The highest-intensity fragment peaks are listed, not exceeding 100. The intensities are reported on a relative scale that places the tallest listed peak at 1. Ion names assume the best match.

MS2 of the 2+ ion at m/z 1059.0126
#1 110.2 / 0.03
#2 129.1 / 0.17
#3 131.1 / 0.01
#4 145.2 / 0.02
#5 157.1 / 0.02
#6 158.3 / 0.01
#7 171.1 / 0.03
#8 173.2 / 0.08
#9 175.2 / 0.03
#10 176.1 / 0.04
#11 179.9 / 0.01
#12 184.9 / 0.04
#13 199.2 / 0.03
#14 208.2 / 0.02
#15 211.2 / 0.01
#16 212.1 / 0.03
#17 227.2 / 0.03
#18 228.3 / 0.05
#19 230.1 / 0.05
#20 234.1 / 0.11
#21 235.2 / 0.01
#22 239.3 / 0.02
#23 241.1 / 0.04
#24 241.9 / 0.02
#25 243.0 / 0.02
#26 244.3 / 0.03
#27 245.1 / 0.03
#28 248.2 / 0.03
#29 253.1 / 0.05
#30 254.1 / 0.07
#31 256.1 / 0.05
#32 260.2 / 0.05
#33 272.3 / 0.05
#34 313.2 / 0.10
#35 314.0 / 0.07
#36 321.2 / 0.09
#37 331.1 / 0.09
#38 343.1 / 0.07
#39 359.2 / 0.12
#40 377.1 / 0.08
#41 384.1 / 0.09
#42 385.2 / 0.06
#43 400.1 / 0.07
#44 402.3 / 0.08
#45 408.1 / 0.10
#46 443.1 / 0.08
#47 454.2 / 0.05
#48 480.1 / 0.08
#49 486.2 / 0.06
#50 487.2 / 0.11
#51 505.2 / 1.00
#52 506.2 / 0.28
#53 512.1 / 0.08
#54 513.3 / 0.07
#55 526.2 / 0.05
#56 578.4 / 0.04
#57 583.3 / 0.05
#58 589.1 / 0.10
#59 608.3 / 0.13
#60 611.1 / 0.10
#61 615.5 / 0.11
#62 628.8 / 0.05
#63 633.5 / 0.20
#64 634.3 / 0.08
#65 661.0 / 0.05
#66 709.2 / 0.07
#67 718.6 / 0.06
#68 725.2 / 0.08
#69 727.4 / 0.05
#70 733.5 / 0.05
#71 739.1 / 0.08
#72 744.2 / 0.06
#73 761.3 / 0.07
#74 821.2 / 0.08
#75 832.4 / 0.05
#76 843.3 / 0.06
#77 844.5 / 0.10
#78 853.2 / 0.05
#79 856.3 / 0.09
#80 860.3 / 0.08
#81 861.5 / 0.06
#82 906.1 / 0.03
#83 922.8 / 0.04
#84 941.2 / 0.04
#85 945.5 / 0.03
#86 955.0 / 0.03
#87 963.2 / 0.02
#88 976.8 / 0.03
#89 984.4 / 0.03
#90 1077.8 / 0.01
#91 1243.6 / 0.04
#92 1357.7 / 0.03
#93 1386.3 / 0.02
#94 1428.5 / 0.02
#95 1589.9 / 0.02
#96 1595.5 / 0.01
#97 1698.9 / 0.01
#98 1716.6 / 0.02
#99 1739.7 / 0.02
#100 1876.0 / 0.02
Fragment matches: 505.2 (y5); 506.2 (y5 isotope); 633.5 (y6); 129.1 (y1-H2O); 615.5 (y6-H2O); 487.2 (y5-H2O); 234.1 (y2); 408.1 (y4); 313.2 (b4-H2O); 321.2 (y3); 856.3 (b9-H2O); 331.1 (b4); 384.1 (b5-H2O); 173.2 (b2); 402.3 (b5); 860.3 (y8); 761.3 (b8); 843.3 (y8-NH3); 256.1 (b3-H2O); 733.5 (a8); 1243.6 (y11); 110.2 (immonium H); 1357.7 (a13); 145.2 (a2)
Candidates:
1. ATTGAEETLMHDQVKPSSSK [firm, 99%]
PTMs: none; Chemical formula: C87H145N25O34S; Theoretical neutral mass: 2116.0106 Da; Explained intensity: 47%; Bond coverage: 11 of 19; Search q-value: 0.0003; Precursor neutral mass: 2116.011 Da; Stretches of unproven order: A1-T2, T3-G4, E6-T8, M10-D12, Q13-V14, S19-K20

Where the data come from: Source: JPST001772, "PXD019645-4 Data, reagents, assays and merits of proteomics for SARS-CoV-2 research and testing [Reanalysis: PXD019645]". Spectral libraries for DIA and PRM assays of viral proteins were also generated. Proteins were proteolysed with trypsin. Source instrument: Orbitrap Fusion Lumos. Expect fragment mass errors of up to 0.5 m/z.